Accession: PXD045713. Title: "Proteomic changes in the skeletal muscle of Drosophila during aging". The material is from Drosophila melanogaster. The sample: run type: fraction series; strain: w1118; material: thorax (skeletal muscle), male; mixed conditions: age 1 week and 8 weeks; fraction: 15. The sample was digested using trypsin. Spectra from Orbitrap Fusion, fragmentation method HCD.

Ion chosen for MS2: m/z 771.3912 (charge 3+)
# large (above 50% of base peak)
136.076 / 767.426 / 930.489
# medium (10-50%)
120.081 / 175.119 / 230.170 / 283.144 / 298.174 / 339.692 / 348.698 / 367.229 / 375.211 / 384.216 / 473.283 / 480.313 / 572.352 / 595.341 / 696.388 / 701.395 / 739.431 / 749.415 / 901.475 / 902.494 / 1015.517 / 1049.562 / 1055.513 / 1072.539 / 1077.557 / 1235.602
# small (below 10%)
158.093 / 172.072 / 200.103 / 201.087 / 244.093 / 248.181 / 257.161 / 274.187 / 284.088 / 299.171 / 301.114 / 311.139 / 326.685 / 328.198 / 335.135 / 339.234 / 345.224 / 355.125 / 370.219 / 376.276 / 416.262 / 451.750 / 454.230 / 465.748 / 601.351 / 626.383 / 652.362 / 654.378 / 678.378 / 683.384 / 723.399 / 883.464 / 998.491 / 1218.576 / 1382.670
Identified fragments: 175.119 (y1 +R); 274.187 (y2 +V); 345.224 (y3 +A); 416.262 (y4 +A); 473.283 (y5 +G); 572.352 (y6 +V); 701.395 (y7 +E); 901.475 (y9 +EA); 1015.517 (y10 +N); 1072.539 (y11 +G); 1235.602 (y12 +Y); 1382.670 (y13 +F); 367.229 (b1 +[+229.1629]-H); 480.313 (b2 +I); 595.341 (b3 +D); 298.174 (b3^2); 696.388 (b4 +T); 348.698 (b4^2); 767.426 (b5 +A); 384.216 (b5^2); 930.489 (b6 +Y); 465.748 (b6^2); 1077.557 (b7 +F); 158.093 (y1-NH3); 257.161 (y2-NH3); 328.198 (y3-NH3); 683.384 (y7-H2O); 883.464 (y9-H2O); 998.491 (y10-NH3); 1055.513 (y11-NH3); 1218.576 (y12-NH3); 678.378 (b4-H2O); 339.692 (b4-H2O^2); 749.415 (b5-H2O); 375.211 (b5-H2O^2); 339.234 (a1); 739.431 (a5); 902.494 (a6); 1049.562 (a7); 172.072 (int GN); 200.103 (int GAA); 201.087 (int EA); 244.093 (int NE); 283.144 (int YF-CO); 299.171 (int VGAA); 301.114 (int GNE); 311.139 (int YF); 335.135 (int YGN); 120.081 (F immonium); 136.076 (Y immonium); 230.170 (whole tag)
Ranking:
1. [+229.1629]-HIDTAYFYGNEAEVGAAVR (prob. 0.99)
Modifications: a TMT 6/10/11-plex tag on the N-terminus; Precursor mass error: +3.5 ppm; Backbone bonds with an ion: 17 of 18; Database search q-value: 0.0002; Organism: Drosophila melanogaster; Precursor neutral mass: 2311.152 Da; Order not fixed by the main ion series: E11-A12